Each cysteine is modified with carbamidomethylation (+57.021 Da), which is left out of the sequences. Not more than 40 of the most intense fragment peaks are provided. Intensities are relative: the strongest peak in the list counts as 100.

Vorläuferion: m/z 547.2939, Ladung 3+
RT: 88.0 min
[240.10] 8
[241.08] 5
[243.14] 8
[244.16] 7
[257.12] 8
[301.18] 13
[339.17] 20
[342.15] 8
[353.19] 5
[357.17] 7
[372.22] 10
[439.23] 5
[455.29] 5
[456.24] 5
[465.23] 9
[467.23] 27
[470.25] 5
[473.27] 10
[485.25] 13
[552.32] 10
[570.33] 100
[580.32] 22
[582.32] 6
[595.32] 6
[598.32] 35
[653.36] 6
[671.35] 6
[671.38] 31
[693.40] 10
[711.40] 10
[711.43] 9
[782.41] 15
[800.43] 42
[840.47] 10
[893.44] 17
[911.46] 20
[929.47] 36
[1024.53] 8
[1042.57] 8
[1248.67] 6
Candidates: {"EVQQLLEETPTAGPK": 0.99}
Mods: none
Chemical formula: C71H118N18O26
Calculated monoisotopic mass: 1638.8465 Da
Precursor mass error: +8.2 ppm
Matched intensity: 73%
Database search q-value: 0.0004
Measured neutral mass: 1638.860 Da
Order not shown by the fragments: E1-Q3, Q4-L5, G13-K15
Fragment matches: y6 = 570.33, y8 = 800.43, y9 = 929.47, b5 = 598.32, y7 = 671.38, b4-H2O = 467.23, b3-H2O = 339.17, y9-H2O = 911.46, y8-H2O = 782.41, y3 = 301.18, b6 = 711.40, b6-H2O = 693.40, y4 = 372.22, y5 = 473.27, y6-H2O = 552.32, y9^2 = 465.23, internal LE = 243.14, y10-H2O = 1024.53, b3 = 357.17, y7-H2O = 653.36, y9-H2O^2 = 456.24

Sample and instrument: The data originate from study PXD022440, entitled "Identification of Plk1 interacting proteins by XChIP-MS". This one is from Xenopus laevis. Experimental condition: material: chromatin immunoprecipitate from sperm nuclei replicated in egg extract; extract: formaldehyde cross-linked chromatin immunoprecipitation, in-gel tryptic digest. Digestion enzyme: trypsin. The experiment used TripleTOF 4600 as its mass spectrometer.